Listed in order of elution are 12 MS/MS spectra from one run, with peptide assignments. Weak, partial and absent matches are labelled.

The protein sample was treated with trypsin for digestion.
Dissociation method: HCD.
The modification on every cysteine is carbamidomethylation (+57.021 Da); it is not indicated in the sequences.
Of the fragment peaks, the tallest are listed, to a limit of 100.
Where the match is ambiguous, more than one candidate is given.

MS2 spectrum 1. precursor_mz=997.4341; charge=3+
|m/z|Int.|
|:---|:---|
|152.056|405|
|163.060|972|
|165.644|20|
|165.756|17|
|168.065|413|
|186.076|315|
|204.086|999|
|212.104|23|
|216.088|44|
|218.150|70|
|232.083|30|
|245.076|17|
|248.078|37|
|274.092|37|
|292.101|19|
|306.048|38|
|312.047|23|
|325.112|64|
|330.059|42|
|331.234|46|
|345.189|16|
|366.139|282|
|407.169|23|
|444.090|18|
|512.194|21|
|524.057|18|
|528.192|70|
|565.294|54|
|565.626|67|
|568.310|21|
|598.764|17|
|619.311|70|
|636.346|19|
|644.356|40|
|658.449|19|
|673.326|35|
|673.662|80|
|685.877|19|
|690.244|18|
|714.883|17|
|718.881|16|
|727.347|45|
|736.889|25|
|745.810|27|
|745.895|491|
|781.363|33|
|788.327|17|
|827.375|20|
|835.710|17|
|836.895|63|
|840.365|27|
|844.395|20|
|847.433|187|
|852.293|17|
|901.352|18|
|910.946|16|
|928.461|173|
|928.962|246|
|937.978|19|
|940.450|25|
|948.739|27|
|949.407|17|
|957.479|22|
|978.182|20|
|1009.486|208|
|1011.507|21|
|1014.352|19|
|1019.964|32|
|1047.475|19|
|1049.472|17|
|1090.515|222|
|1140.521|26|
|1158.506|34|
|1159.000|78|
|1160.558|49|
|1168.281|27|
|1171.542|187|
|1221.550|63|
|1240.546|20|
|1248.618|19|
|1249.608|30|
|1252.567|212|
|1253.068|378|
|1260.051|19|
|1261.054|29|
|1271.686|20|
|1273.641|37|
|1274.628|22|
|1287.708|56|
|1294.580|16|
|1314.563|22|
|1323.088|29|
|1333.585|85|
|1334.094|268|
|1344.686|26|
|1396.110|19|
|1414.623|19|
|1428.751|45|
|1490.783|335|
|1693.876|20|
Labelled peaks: y2 +AK = 218.150; y3 +I = 331.234; y6 +TII = 658.449; b7 = 844.395; b8 +I = 957.479; b7-NH3 = 827.375; b8-NH3 = 940.450; HexNAc-2H2O = 168.065; HexNAc-H2O = 186.076; HexNAc = 204.086; HexHexNAc = 366.139; Hex2HexNAc = 528.192; Y2+++ = 565.294; Y3+++ = 619.311; Y0++ = 644.356; Y4+++ = 673.326; Y5+++ = 727.347; Y1++ = 745.895; Y2++ = 847.433; Y3++ = 928.461; Y4++ = 1009.486; Y5++ = 1090.515; Y0 = 1287.708; Y1 = 1490.783; Y2 = 1693.876; Y2+++ isotope = 565.626; Y4+++ isotope = 673.662; Y3++ isotope = 928.962
Leading candidate: YQNHSTIIIAK, glycosylated (about 1703 Da of glycan, composition uncertain)
Match probability: 90%
Not ruled out: none

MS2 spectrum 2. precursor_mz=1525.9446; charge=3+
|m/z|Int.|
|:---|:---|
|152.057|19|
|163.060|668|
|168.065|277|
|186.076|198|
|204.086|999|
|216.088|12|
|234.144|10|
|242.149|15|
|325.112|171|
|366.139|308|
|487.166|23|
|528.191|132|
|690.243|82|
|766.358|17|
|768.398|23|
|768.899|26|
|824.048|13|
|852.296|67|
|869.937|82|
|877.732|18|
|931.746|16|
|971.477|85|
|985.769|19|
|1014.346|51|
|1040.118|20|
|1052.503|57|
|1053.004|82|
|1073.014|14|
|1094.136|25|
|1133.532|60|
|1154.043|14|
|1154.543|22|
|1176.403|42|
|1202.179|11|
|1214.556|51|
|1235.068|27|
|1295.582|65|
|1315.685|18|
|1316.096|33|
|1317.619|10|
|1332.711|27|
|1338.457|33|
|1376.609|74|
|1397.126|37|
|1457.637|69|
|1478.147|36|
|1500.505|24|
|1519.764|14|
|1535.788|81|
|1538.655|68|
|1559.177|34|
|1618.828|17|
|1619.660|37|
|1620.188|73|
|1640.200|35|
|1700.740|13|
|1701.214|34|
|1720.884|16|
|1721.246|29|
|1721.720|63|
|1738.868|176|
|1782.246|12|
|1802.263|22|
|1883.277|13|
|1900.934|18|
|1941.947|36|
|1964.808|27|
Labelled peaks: nothing assigned
Leading candidate: no peptide assigned

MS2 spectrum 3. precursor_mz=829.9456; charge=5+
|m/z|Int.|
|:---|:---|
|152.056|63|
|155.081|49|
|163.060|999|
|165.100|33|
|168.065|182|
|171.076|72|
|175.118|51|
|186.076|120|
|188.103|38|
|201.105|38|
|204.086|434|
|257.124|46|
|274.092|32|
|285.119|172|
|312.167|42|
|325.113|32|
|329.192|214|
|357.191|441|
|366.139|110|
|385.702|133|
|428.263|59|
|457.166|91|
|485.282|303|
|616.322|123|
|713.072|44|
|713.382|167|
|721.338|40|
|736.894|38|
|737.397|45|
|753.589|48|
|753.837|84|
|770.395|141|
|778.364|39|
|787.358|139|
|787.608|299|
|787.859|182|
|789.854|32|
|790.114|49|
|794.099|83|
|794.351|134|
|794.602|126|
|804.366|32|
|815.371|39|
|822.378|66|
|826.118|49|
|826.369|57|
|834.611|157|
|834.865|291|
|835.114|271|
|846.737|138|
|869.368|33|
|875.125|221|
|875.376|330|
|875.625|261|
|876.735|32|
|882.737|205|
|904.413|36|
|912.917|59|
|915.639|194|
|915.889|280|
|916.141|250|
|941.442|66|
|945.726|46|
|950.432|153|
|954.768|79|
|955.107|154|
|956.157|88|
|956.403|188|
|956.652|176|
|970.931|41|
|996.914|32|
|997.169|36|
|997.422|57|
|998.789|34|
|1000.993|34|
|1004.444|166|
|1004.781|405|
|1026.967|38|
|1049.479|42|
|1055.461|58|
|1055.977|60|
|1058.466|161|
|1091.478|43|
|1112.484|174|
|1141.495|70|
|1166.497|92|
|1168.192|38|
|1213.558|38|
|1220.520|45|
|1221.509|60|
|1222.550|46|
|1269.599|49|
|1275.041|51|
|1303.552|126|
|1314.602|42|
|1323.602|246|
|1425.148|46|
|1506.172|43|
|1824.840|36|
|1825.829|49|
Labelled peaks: y1 +R = 175.118; b6 = 721.338; b7 +T = 822.378; b10 +PGD = 1091.478; b14++ = 815.371; y13-H2O++ = 753.837; b7-H2O = 804.366; HexNAc-2H2O = 168.065; HexNAc-H2O = 186.076; HexNAc = 204.086; HexHexNAc = 366.139; Y2++++ = 713.072; Y3++++ = 753.589; Y4++++ = 794.099; Y5++++ = 834.611; Y1+++ = 882.737; Y2+++ = 950.432; Y3+++ = 1004.444; Y4+++ = 1058.466; Y5+++ = 1112.484; Y1++ = 1323.602; Y2++ = 1425.148; Y3++ = 1506.172; Y4++++ isotope = 794.351; Y4++++ 2nd isotope = 794.602; Y5++++ isotope = 834.865; Y5++++ 2nd isotope = 835.114; Y3+++ isotope = 1004.781
Leading candidate: FTFTSHTPGDHQICLHSN(HexNAc2Hex8)STR
Match probability: 90%
Not ruled out: none
Monoisotopic mass: 4144.6948 Da | Explained intensity: 33%

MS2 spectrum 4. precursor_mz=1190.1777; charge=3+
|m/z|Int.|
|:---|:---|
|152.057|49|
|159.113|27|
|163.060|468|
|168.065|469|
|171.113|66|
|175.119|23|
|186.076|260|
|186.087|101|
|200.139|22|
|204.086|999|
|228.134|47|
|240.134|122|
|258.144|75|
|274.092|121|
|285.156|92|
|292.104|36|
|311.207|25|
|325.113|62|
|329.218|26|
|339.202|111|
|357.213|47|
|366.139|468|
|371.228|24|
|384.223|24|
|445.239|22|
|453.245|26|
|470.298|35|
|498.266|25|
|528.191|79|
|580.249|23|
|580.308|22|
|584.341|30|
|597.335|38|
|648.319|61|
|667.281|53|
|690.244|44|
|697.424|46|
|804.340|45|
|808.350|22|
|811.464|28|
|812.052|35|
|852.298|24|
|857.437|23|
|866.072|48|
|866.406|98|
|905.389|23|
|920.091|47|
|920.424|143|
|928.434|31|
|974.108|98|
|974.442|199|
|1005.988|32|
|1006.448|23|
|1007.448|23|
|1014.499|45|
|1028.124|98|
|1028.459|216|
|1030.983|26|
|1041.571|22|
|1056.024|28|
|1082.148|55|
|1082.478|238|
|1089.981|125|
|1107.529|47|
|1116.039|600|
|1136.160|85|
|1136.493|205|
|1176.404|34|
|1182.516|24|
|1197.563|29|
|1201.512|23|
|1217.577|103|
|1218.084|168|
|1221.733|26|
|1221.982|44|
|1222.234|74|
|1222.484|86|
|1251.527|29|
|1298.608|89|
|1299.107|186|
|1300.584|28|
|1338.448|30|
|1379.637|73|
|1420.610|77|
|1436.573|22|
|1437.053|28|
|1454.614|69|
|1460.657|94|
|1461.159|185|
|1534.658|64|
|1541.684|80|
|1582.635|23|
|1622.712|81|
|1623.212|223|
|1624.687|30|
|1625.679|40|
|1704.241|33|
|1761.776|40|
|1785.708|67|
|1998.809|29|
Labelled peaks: y1 +R = 175.119; y5 = 580.249; y6 +S = 667.281; y7 +H = 804.340; y8 +T = 905.389; b2 +VA = 171.113; b3 +S = 258.144; b4 +V = 357.213; b5 +I = 470.298; b6 +N = 584.341; b7 +I = 697.424; b8 +N = 811.464; y14-NH3 = 1541.684; b3-H2O = 240.134; b4-H2O = 339.202; a4 = 329.218; HexNAc-2H2O = 168.065; HexNAc-H2O = 186.076; HexNAc = 204.086; HexHexNAc = 366.139; Hex2HexNAc = 528.191; Y2+++ = 812.052; Y3+++ = 866.072; Y4+++ = 920.091; Y5+++ = 974.108; Y0++ = 1014.499; Y1++ = 1116.039; Y2++ = 1217.577; Y3++ = 1298.608; Y4++ = 1379.637; Y5++ = 1460.657; internal IN-CO = 200.139; internal IN = 228.134; internal ASVI = 371.228; Y3+++ isotope = 866.406; Y4+++ isotope = 920.424; Y5+++ isotope = 974.442; Y2++ isotope = 1218.084; Y3++ isotope = 1299.107; Y5++ isotope = 1461.159
Leading candidate: VASVININPNTTHSTGSCR, glycosylated (about 1541 Da of glycan, composition uncertain)
Match probability: 90%
Not ruled out: none

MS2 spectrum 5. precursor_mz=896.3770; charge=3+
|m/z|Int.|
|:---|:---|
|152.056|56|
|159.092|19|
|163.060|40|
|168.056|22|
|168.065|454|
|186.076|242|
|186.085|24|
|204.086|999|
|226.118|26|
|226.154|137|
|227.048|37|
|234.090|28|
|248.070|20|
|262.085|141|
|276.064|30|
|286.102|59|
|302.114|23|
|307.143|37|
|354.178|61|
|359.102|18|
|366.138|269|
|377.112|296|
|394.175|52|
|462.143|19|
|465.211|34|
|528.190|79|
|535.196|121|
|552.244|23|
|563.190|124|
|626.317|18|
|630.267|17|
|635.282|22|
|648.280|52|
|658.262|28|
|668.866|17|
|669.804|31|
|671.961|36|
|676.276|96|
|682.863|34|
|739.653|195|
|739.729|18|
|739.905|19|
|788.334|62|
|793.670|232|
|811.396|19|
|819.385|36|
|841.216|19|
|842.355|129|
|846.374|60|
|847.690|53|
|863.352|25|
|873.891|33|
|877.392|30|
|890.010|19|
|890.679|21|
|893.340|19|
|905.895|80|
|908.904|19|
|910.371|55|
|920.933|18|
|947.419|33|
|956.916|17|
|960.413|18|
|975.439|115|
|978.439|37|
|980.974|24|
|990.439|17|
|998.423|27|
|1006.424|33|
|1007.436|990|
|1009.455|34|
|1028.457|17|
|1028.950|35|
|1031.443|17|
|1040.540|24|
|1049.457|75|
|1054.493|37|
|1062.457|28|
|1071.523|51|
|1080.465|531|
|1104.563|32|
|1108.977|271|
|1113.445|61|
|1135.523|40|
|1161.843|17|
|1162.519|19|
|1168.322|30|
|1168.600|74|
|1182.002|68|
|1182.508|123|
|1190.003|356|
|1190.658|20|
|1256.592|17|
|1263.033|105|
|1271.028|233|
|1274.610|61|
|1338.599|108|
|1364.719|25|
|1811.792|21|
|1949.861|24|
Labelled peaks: y2 +CK = 307.143; y3 +S = 394.175; y4 +A = 465.211; y5 +S = 552.244; y8 +PNM(ox) = 910.371; y10 +PK = 1135.523; b2 +TC = 262.085; b3 +D = 377.112; b4 +W = 563.190; b5 +L = 676.276; y6-CH4SO = 635.282; y8-NH3 = 893.340; y10-CH4SO = 1071.523; y14-H2O++ = 846.374; b3-H2O = 359.102; b5-H2O = 658.262; a2 = 234.090; a4 = 535.196; a5 = 648.280; HexNAc-2H2O = 168.065; HexNAc-H2O = 186.076; HexNAc = 204.086; HexHexNAc = 366.138; Hex2HexNAc = 528.190; Y1+++ = 671.961; Y2+++ = 739.653; Y2+Fuc+++ = 788.334; Y3+++ = 793.670; Y4+++ = 847.690; Y0++ = 905.895; Y1++ = 1007.436; Y1+Fuc++ = 1080.465; Y2++ = 1108.977; Y2+Fuc++ = 1182.002; Y3++ = 1190.003; Y4++ = 1271.028; internal PK = 226.154; internal SC = 248.070; internal CD = 276.064; internal DW = 302.114; internal CDW = 462.143; immonium W = 159.092; Y2+Fuc++ isotope = 1182.508
Leading candidate: TCDWLPKPN(HexNAc2Hex2Fuc1)M(ox)SASCK
Match probability: 90%
Not ruled out: none
Monoisotopic mass: 2686.1071 Da | Explained intensity: 77%

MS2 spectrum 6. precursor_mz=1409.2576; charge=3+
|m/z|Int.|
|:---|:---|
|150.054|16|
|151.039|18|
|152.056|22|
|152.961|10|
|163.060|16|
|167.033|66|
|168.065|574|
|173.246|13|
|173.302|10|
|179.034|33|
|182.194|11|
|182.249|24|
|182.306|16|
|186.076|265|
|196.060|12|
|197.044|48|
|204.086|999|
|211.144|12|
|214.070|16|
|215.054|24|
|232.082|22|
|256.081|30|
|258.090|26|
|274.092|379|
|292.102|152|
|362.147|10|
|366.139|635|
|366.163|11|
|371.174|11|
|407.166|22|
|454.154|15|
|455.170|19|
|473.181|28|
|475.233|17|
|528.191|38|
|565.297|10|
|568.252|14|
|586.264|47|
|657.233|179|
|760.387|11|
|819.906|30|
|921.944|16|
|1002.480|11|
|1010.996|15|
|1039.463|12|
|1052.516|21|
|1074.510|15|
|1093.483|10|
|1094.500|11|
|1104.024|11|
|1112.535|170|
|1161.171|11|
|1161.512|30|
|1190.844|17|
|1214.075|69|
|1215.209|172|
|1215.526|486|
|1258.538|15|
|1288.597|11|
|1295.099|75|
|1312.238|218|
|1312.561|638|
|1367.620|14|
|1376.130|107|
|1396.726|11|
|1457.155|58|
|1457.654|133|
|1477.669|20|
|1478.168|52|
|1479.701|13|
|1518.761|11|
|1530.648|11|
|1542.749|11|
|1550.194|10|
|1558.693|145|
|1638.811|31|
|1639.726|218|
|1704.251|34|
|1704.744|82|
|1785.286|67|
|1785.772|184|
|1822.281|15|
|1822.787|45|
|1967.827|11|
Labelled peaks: nothing assigned
Leading candidate: not identified

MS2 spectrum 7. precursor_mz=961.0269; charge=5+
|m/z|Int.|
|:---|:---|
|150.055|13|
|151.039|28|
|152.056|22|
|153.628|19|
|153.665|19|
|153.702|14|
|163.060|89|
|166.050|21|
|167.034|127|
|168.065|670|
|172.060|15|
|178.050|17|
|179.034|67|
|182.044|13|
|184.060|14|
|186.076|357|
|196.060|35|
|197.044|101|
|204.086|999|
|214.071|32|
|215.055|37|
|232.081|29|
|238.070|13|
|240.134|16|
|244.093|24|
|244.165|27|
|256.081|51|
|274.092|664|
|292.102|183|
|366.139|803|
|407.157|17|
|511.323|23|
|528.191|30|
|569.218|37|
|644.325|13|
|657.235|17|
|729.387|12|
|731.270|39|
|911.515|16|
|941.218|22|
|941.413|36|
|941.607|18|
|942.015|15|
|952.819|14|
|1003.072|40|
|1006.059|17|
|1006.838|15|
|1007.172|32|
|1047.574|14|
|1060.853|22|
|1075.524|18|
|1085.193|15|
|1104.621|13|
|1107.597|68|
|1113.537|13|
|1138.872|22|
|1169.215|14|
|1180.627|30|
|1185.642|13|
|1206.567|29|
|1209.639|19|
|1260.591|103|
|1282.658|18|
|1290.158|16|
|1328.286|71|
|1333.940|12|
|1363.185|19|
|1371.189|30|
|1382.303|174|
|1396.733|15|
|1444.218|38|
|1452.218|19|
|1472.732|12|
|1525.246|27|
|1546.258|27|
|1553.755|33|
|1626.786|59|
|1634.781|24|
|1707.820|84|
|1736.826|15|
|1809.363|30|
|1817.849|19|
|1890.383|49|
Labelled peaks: y2 +PK = 244.165; y5 +GPL = 511.323; y17++ = 942.015; b10 = 1185.642; HexNAc-2H2O = 168.065; HexNAc-H2O = 186.076; HexNAc = 204.086; NeuAc-H2O = 274.092; NeuAc = 292.102; HexHexNAc = 366.139; Hex2HexNAc = 528.191; HexHexNAcNeuAc = 657.235; Y0++ = 1006.059; Y1++ = 1107.597; Y1+Fuc++ = 1180.627; Y3++ = 1290.158; Y4++ = 1371.189; Y5++ = 1452.218
Leading candidate: KLHINHNN(HexNAc6Hex7Fuc1NeuAc1)LTESVGPLPK
Match probability: 90%
Not ruled out: none
Monoisotopic mass: 4800.1004 Da | Explained intensity: 65%

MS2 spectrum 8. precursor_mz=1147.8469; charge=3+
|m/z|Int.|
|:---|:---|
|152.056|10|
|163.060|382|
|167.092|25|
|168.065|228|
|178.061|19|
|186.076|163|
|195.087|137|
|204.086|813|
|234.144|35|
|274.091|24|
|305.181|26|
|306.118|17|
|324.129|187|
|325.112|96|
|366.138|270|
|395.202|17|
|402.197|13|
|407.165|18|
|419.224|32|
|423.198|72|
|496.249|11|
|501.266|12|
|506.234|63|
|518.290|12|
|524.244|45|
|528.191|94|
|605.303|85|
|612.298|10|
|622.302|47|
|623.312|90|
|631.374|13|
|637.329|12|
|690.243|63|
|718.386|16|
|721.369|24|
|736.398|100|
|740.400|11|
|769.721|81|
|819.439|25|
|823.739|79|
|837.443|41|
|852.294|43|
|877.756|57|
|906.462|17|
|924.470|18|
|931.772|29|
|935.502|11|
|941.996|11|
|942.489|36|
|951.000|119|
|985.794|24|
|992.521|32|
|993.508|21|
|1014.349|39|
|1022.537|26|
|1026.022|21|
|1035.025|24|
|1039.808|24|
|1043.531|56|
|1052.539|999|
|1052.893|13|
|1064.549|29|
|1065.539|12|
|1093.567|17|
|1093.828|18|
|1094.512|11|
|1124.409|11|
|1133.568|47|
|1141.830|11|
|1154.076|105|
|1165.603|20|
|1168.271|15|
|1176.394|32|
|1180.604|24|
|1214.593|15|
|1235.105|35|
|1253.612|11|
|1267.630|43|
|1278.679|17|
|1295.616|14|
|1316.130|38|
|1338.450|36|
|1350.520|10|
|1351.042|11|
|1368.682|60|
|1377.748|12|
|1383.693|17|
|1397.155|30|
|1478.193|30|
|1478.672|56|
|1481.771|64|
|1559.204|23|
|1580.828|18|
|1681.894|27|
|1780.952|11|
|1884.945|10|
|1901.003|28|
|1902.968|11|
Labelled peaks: y2 +SK = 234.144; y3 +A = 305.181; y4 +N = 419.224; y5 +V = 518.290; y6 +L = 631.374; y11 = 1064.549; y12 +T = 1165.603; y13 +L = 1278.679; y14 +V = 1377.748; b2 +GH = 195.087; b3 +E = 324.129; b4 +V = 423.198; b5 +T = 524.244; b6 +V = 623.312; b7 +L = 736.398; b8 +T = 837.443; b9 +S = 924.470; b14 = 1383.693; y4-NH3 = 402.197; y5-NH3 = 501.266; b3-H2O = 306.118; b5-H2O = 506.234; b6-H2O = 605.303; b7-H2O = 718.386; b8-H2O = 819.439; b9-H2O = 906.462; a2 = 167.092; a4 = 395.202; a5 = 496.249; HexNAc-2H2O = 168.065; HexNAc-H2O = 186.076; HexNAc = 204.086; HexHexNAc = 366.138; Hex2HexNAc = 528.191; Y2+++ = 769.721; Y3+++ = 823.739; Y4+++ = 877.756; Y5+++ = 931.772; Y0++ = 951.000; Y1++ = 1052.539; Y2++ = 1154.076; Y3++ = 1235.105; Y4++ = 1316.130; Y5++ = 1397.155; Y0 = 1901.003
Leading candidate: GHEVTVLTSSASTLVN(HexNAc2Hex7)ASK
Match probability: 90%
Not ruled out: none
Monoisotopic mass: 3440.5187 Da | Explained intensity: 71%

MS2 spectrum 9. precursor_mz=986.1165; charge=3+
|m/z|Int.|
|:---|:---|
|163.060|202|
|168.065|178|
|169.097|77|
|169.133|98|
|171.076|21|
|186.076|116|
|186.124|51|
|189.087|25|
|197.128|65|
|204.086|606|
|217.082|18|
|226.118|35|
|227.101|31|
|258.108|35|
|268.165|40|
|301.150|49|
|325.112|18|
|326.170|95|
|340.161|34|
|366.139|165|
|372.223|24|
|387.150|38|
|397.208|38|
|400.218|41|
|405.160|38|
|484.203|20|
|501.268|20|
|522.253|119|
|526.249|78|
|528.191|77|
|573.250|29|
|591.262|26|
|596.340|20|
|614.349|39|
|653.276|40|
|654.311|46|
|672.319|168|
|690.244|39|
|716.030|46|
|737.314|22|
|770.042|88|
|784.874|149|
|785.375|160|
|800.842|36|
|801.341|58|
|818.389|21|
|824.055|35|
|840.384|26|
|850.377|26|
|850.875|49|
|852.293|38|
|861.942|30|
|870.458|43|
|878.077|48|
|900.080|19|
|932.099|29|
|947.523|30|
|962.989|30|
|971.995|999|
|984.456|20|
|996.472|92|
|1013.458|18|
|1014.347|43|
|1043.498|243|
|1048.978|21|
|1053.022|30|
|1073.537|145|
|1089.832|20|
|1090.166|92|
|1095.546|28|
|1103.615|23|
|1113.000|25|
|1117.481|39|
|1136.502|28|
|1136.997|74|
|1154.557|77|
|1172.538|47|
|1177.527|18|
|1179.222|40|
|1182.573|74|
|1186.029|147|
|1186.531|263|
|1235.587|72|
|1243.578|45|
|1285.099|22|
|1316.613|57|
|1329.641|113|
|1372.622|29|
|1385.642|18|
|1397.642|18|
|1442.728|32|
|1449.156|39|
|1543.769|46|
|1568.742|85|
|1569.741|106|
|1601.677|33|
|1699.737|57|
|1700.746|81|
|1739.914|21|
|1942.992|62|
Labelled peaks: y7++ = 397.208; b2 +GK = 186.124; b3 +D = 301.150; b4 +V = 400.218; b5 +T = 501.268; b6 +I = 614.349; b9 +FSV = 947.523; b11 +GV = 1103.615; b2-NH3 = 169.097; b6-H2O = 596.340; a4 = 372.223; HexNAc-2H2O = 168.065; HexNAc-H2O = 186.076; HexNAc = 204.086; HexHexNAc = 366.139; Hex2HexNAc = 528.191; Y2+++ = 716.030; Y3+++ = 770.042; Y4+++ = 824.055; Y0++ = 870.458; Y5+++ = 878.077; Y1++ = 971.995; Y2++ = 1073.537; Y3++ = 1154.557; Y4++ = 1235.587; Y5++ = 1316.613; Y0 = 1739.914; Y1 = 1942.992
Leading candidate: GKDVTIFSVGVYNAN(HexNAc2Hex5)R
Match probability: 90%
Not ruled out: none
Monoisotopic mass: 2955.3231 Da | Explained intensity: 44%

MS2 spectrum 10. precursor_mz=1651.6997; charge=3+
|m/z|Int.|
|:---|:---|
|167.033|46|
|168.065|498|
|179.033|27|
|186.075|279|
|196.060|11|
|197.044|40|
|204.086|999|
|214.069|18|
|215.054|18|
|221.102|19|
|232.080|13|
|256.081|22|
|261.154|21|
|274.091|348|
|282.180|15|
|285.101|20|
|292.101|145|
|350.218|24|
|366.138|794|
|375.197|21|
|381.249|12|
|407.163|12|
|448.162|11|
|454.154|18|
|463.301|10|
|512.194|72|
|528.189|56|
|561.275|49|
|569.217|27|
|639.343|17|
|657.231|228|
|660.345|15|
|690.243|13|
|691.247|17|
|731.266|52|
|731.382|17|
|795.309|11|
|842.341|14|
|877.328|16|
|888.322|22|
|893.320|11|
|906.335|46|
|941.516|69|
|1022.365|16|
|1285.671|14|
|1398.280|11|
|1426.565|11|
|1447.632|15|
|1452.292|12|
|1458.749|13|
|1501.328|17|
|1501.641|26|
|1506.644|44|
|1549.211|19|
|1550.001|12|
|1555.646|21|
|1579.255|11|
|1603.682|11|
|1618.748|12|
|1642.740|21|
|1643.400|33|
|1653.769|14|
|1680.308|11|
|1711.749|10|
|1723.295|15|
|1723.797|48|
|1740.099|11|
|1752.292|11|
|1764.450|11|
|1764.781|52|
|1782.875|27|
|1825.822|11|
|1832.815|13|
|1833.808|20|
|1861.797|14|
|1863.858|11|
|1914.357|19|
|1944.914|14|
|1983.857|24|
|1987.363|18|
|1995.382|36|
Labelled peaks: y3 +GGK = 261.154; y4 +N = 375.197; y5 +W = 561.275; y6 +V = 660.345; y7 +A = 731.382; y9 +PI = 941.516; y12 +MNV = 1285.671; b2 +M(ox)H = 285.101; b3 +Y = 448.162; b5 +DQ = 691.247; b7 +SQ = 906.335; b11 = 1426.565; b2-CH4SO = 221.102; b7-CH4SO = 842.341; b7-H2O = 888.322; HexNAc-2H2O = 168.065; HexNAc-H2O = 186.075; HexNAc = 204.086; NeuAc-H2O = 274.091; NeuAc = 292.101; HexHexNAc = 366.138; HexHexNAcFuc = 512.194; Hex2HexNAc = 528.189; HexHexNAcNeuAc = 657.231; Y1+Fuc++ = 1723.295; Y3++ = 1832.815; internal PIA = 282.180; internal VPIA = 381.249; Y1+Fuc++ isotope = 1723.797
Leading candidate: M(ox)HYDQSQPPYYN(HexNAc3Hex5Fuc1NeuAc1)VTAMNVPIAVWNGGK
Match probability: 90%
Not ruled out: none
Monoisotopic mass: 4952.0825 Da | Explained intensity: 79%

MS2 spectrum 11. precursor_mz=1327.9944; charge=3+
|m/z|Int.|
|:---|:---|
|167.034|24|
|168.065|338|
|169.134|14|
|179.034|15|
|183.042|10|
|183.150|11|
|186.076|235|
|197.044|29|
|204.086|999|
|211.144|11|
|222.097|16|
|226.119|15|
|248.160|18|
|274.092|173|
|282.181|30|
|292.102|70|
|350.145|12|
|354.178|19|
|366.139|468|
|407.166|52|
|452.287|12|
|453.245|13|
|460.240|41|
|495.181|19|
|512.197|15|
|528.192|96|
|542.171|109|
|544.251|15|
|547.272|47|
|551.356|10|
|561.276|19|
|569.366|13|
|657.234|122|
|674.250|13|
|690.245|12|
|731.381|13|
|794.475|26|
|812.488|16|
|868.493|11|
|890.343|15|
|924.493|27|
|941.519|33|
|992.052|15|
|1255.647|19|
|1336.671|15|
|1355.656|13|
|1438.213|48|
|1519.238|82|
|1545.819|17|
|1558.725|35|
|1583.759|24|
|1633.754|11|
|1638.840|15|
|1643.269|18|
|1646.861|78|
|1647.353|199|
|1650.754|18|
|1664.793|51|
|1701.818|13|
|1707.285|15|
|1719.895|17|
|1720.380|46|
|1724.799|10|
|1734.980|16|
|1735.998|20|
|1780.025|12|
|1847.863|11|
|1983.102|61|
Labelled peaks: nothing assigned
Leading candidate: not identified

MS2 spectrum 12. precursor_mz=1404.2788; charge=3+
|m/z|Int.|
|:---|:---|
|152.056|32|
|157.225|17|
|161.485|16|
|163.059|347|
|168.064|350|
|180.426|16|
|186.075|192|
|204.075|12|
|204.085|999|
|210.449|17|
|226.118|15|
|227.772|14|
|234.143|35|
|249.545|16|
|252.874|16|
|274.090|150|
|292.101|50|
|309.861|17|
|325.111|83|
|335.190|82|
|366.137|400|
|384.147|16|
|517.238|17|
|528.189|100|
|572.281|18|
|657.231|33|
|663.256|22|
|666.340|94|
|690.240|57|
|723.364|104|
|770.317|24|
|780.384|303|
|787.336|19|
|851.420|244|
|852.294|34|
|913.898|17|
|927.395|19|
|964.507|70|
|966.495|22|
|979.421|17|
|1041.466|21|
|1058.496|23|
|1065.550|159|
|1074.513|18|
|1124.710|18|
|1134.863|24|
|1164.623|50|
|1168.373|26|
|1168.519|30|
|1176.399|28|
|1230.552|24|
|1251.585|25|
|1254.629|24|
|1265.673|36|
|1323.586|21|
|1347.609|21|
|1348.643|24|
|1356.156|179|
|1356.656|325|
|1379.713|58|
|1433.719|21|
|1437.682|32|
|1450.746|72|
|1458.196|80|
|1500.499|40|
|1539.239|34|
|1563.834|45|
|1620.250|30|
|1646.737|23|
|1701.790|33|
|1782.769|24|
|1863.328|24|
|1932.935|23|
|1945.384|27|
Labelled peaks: y2 +SK = 234.143; y3 +T = 335.190; y6 +PSF = 666.340; y7 +G = 723.364; y8 +G = 780.384; y9 +A = 851.420; y10 +L = 964.507; y11 +T = 1065.550; y12 +V = 1164.623; y13 +T = 1265.673; y14 +N = 1379.713; y15 +A = 1450.746; y16 +L = 1563.834; b6 = 787.336; b9 +SAL = 1058.496; y15-NH3 = 1433.719; b6-NH3 = 770.317; b8-H2O = 927.395; b9-NH3 = 1041.466; HexNAc-2H2O = 168.064; HexNAc-H2O = 186.075; HexNAc = 204.085; HexHexNAc = 366.137; Hex2HexNAc = 528.189; Y0++ = 1254.629; Y1++ = 1356.156; Y1++ isotope = 1356.656
Leading candidate: TFNYNFSALANTVTLAGGPSFTSK plus an N-glycan near 1703 Da; its composition is open
Match probability: 90%
Not ruled out: none